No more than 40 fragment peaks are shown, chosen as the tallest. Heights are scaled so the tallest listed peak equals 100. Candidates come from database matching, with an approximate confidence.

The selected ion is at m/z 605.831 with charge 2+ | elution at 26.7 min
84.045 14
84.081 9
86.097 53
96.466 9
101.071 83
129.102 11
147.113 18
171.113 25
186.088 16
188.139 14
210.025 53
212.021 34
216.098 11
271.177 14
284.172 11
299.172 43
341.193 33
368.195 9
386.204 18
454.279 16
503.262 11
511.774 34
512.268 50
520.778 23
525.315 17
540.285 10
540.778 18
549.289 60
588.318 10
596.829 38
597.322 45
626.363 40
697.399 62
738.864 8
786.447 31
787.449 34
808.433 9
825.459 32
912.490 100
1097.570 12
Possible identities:
  LGQSQATALGHK (prob. 99%)
PTMs: none | Elemental formula: C51H87N17O17 | Calculated mass: 1209.6466 Da | Cleavages seen: 11 of 11 | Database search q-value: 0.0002 | From protein: Small ribosomal subunit protein uS12 (WBGene00098434, A0A2A6CB07) | Protein's organism: Pristionchus pacificus | Residues the ladder does not order: none
Annotated peaks: 912.490 [y9]; 101.071 [imm(Q)]; 697.399 [y7]; 549.289 [y11 2+]; 86.097 [imm(L/I)]; 512.268 [y10-NH3 2+]; 597.322 [parent-NH3 2+]; 299.172 [b3]; 626.363 [y6]; 596.829 [parent-H2O 2+]; 511.774 [y10-H2O 2+]; 341.193 [y3]; 825.459 [y8]; 171.113 [b2]; 520.778 [y10 2+]; 386.204 [b4]; 147.113 [y1]; 540.778 [y11-NH3 2+]; 525.315 [y5]; 454.279 [y4]; 186.088 [int(GQ)]; 84.045 [imm(Q-NH3)]; 271.177 [a3]; 1097.570 [y11]; 284.172 [y2]; 129.102 [y1-H2O]; 216.098 [int(QS)]; 540.285 [y11-H2O 2+]; 808.433 [y8-NH3]; 368.195 [b4-H2O]; 84.081 [imm(K-NH3)]

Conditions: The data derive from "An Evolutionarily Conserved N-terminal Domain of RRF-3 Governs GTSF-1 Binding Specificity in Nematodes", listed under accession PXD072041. Species listed for the study: Caenorhabditis briggsae and Pristionchus pacificus. The study tests whether the nematode GTSF-1 binds the RNA-dependent RNA polymerase RRF-3, rather than PIWI, across nematode species, and maps the binding domain. Immunoprecipitation with mass spectrometry of GTSF-1 from gravid adult lysates of C. briggsae and P. pacificus was compared with rabbit IgG control pull-downs or gtsf-1 deletion animals, with 4 biological replicates. Conditions of this sample: material: whole animals (gravid adults); genotype: wild type; treatment: IgG control (rabbit IgG); time: adult; extract: immunoprecipitation. The proteins underwent trypsin digestion. Spectra were acquired by HCD fragmentation; the instrument was Q Exactive Plus.